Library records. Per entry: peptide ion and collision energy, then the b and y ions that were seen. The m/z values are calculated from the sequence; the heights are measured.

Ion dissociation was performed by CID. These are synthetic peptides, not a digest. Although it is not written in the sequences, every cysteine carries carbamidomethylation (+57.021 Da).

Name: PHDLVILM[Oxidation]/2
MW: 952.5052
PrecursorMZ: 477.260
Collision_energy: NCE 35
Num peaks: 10
166.053 48 y1
279.137 37 y2
350.146 1 b3
392.221 15 y3
394.737 3 b7 2+
463.230 4 b4
491.290 2 y4
562.298 18 b5
675.382 45 b6
788.466 100 b7

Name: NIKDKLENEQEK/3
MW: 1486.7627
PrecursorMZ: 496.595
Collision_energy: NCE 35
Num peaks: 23
147.113 2 y1
276.155 2 y2
324.153 1 y5 2+
356.229 6 b3
356.721 6 b6 2+
404.214 4 y3
421.243 8 b7 2+
445.217 3 y7 2+
471.256 6 b4
478.264 100 b8 2+
509.264 4 y8 2+
533.257 6 y4
542.785 3 b9 2+
566.778 54 y9 2+
599.351 7 b5
606.815 4 b10 2+
630.825 6 y10 2+
647.299 22 y5
671.336 11 b11 2+
712.435 3 b6
776.342 11 y6
841.478 3 b7
889.426 5 y7

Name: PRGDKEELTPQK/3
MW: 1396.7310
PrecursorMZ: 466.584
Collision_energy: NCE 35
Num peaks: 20
147.113 18 y1
213.608 12 b4 2+
254.161 12 b2
277.656 24 b5 2+
342.177 65 b6 2+
372.224 100 y3
406.698 53 b7 2+
426.210 59 b4
473.272 41 y4
486.772 18 y8 2+
513.764 71 b9 2+
554.305 82 b5
562.291 29 b10 2+
572.796 12 y10 2+
586.356 71 y5
626.320 76 b11 2+
683.347 12 b6
715.398 53 y6
844.441 12 y7
1026.521 6 b9

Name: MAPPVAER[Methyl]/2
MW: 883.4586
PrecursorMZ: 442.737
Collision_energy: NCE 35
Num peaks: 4
203.085 2 b2
341.698 100 y6 2+
585.336 2 y5
682.388 8 y6

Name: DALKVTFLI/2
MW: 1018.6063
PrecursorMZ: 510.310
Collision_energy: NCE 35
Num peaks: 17
187.071 6 b2
245.186 12 y2
300.155 9 b3
388.221 2 b7 2+
392.254 22 y3
417.278 3 y7 2+
428.250 6 b4
444.763 68 b8 2+
452.797 1 y8 2+
493.302 9 y4
527.319 7 b5
592.370 7 y5
628.366 33 b6
720.465 20 y6
775.435 39 b7
833.549 15 y7
888.519 100 b8

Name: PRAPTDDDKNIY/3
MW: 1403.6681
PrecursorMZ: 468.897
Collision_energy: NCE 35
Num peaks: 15
182.081 10 y1
262.153 2 b5 2+
319.666 5 b6 2+
377.180 4 b7 2+
409.208 2 y3
434.693 2 b8 2+
498.741 1 b9 2+
523.299 2 b5
537.303 1 y4
555.762 5 b10 2+
612.304 100 b11 2+
638.326 2 b6
652.330 2 y5
767.357 3 y6
882.384 1 y7

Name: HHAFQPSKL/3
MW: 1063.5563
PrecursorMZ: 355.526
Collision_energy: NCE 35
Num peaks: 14
132.102 1 y1
222.644 15 y4 2+
247.119 6 b4 2+
260.197 1 y2
275.125 2 b2
286.674 4 y5 2+
311.148 100 b5 2+
346.162 3 b3
347.229 3 y3
444.282 85 y4
467.238 2 b8 2+
493.231 16 b4
572.340 2 y5
621.289 5 b5

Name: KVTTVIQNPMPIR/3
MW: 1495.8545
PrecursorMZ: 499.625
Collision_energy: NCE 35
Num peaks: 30
175.119 3 y1
193.132 2 y3 2+
228.171 3 b2
258.652 2 y4 2+
288.203 2 y2
307.178 52 y5 2+
321.713 11 b6 2+
329.218 6 b3
364.200 26 y6 2+
385.256 92 y3
428.229 23 y7 2+
430.266 4 b4
442.764 52 b8 2+
484.771 31 y8 2+
491.290 27 b9 2+
516.296 9 y4
529.334 38 b5
534.305 7 y9 2+
556.810 18 b10 2+
584.829 3 y10 2+
605.337 1 b11 2+
613.349 100 y5
635.353 7 y11 2+
642.419 37 b6
661.879 2 b12 2+
684.887 6 y12 2+
727.392 33 y6
770.477 21 b7
855.451 2 y7
884.520 22 b8